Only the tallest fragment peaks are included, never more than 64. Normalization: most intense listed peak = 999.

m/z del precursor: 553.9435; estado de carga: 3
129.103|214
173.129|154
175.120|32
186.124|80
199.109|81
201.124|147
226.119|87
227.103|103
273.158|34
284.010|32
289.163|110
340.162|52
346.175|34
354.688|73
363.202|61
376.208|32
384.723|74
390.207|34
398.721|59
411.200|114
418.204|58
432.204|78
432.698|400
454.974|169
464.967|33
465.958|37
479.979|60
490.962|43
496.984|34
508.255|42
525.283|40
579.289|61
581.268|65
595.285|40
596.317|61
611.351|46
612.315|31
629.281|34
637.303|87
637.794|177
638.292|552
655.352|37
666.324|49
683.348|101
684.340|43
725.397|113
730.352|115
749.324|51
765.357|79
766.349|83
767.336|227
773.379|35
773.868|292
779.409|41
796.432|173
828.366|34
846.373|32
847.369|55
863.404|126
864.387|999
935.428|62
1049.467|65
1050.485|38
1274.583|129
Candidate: LSGKPQNAPEGYQ[Deamidated]NR
Certainty: fairly confident, 95%
Also possible: none
PTMs: deamidation on Q13
Precursor mass error: +4.5 ppm
Intensity explained: 75%
Bond coverage: 12 of 14
Protein match: Cell division cycle protein 20 homolog (CDC20, Q12834)
Position in protein: 133-147
Measured neutral mass: 1658.809 Da
Ions assigned: 864.387 -> y7, 638.292 -> y5, 432.698 -> y7²⁺, 773.868 -> y14²⁺, 767.336 -> y6, 637.794 -> y11²⁺, 796.432 -> b8, 173.129 -> a2, 201.124 -> b2, 1274.583 -> y11, 730.352 -> y13²⁺, 411.200 -> int(PQNA), 725.397 -> b7, 289.163 -> y2, 227.103 -> int(PE), 226.119 -> int(PQ), 199.109 -> int(PE-CO), 186.124 -> int(GK), 765.357 -> y14-NH3²⁺, 354.688 -> b7-NH3²⁺, 581.268 -> y4, 1049.467 -> y9, 935.428 -> y8, 363.202 -> b7²⁺, 398.721 -> b8²⁺, 418.204 -> y3, 847.369 -> y7-NH3, 340.162 -> int(PQN), 749.324 -> y6-H2O, 611.351 -> b6, 508.255 -> int(PQNAP), 779.409 -> b8-NH3, 629.281 -> y11-NH3²⁺, 273.158 -> int(SGK), 390.207 -> b8-NH3²⁺, 846.373 -> y7-H2O, 175.120 -> y1

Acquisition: Sample organism: Homo sapiens. Digestion of the proteins employed trypsin. Fragmentation method: HCD.